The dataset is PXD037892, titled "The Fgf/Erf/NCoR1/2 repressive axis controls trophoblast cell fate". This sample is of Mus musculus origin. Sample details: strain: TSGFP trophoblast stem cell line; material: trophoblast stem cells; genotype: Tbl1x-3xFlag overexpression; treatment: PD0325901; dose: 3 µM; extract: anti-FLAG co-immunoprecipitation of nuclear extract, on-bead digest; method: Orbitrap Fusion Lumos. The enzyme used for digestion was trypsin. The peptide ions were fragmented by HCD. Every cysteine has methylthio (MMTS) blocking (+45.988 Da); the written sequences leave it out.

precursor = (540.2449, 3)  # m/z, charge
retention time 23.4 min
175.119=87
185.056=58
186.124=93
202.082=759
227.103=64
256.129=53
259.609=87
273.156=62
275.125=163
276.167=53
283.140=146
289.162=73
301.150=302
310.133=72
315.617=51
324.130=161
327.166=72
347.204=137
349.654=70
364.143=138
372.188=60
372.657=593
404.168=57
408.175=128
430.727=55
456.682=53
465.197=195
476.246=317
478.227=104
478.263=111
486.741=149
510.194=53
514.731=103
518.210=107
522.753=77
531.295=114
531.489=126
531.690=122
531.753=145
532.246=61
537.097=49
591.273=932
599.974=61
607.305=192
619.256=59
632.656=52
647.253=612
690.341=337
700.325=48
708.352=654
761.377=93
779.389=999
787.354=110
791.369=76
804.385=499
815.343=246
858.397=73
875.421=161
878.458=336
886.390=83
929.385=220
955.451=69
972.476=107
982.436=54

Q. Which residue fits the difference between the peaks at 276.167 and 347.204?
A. The gap equals 71.037 and corresponds to alanine (A), which has a residue mass of 71.037.

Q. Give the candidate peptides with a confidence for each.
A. HHENEPANVDEATR
Probability correct: 0.99

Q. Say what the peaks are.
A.
| m/z | ion |
|---|---|
| 175.12 | y(1) |
| 227.10 | EP internal |
| 259.61 | b(4)^2 |
| 275.13 | b(2) |
| 276.17 | y(2) |
| 283.14 | PAN internal |
| 315.62 | b(5)-NH3^2 |
| 324.13 | b(5)^2 |
| 347.20 | y(3) |
| 364.14 | b(6)-NH3^2 |
| 372.66 | b(6)^2 |
| 404.17 | b(3) |
| 408.18 | b(7)^2 |
| 456.68 | b(8)-NH3^2 |
| 465.20 | b(8)^2 |
| 476.25 | y(4) |
| 478.23 | y(9)-NH3^2 |
| 486.74 | y(9)^2 |
| 510.19 | HENE internal |
| 514.73 | b(9)^2 |
| 518.21 | b(4) |
| 591.27 | y(5) |
| 619.26 | a(5) |
| 647.25 | b(5) |
| 690.34 | y(6) |
| 787.35 | y(7)-NH3 |
| 804.39 | y(7) |
| 815.34 | b(7) |
| 858.40 | y(8)-NH3 |
| 875.42 | y(8) |
| 929.39 | b(8) |
| 955.45 | y(9)-NH3 |
| 972.48 | y(9) |
Probably co-isolated: SNVATETTTR, 2+, precursor 540.27. Ions: b(2) 202.08, b(3) 301.15, b(4) 372.19, y(4) 478.26, y(5) 607.31, y(6) 708.35, y(7) 779.39, y(8) 878.46